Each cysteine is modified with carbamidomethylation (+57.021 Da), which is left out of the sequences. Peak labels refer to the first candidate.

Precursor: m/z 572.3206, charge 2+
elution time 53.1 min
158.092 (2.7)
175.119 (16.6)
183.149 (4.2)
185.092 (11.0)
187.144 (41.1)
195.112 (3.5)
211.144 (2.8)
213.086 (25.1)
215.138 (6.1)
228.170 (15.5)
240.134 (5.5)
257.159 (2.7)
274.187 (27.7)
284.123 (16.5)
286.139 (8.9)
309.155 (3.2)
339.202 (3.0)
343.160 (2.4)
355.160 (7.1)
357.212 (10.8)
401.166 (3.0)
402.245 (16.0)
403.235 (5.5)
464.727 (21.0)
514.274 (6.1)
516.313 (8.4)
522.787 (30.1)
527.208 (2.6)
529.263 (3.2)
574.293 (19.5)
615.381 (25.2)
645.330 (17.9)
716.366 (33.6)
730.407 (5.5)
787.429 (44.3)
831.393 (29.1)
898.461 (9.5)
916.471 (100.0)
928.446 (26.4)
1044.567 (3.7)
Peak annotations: y1-NH3 158.092 | y1 175.119 | b2-NH3 211.144 | b2 228.170 | y2-NH3 257.159 | y2 274.187 | b3-H2O 339.202 | b3 357.212 | EGDV internal 401.166 | y9-NH3^2 514.274 | y4 516.313 | y9^2 522.787 | b5 529.263 | y5 615.381 | y6 730.407 | y7 787.429 | y8-H2O 898.461 | y8 916.471 | y9 1044.567
Proposed peptide: VKEGDVIEVR [0.99]
Formula: C49H86N14O17 | Monoisotopic mass: 1142.6295 Da | Error: -2.5 ppm | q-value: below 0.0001 | Source protein: Small ribosomal subunit protein uS4 (rpsD, Q5LNM2) | Position in protein: 135-144 | Taxon: Ruegeria pomeroyi | Measured neutral mass: 1142.627 Da
Likely co-fragmented peptide: TLPDAAGDVQR (2+), giving b2 215.138 | y3 402.245 | y5 574.293 | y6 645.330 | y7 716.366 | y8 831.393 | y9 928.446

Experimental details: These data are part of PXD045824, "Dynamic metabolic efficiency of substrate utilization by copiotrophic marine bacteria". Species in the dataset: Alteromonas macleodii and Ruegeria pomeroyi DSS-3. Sample conditions: strain: DSS-3; material: cells; medium: acetate. The proteins had been digested by trypsin. Instrument: Orbitrap Fusion.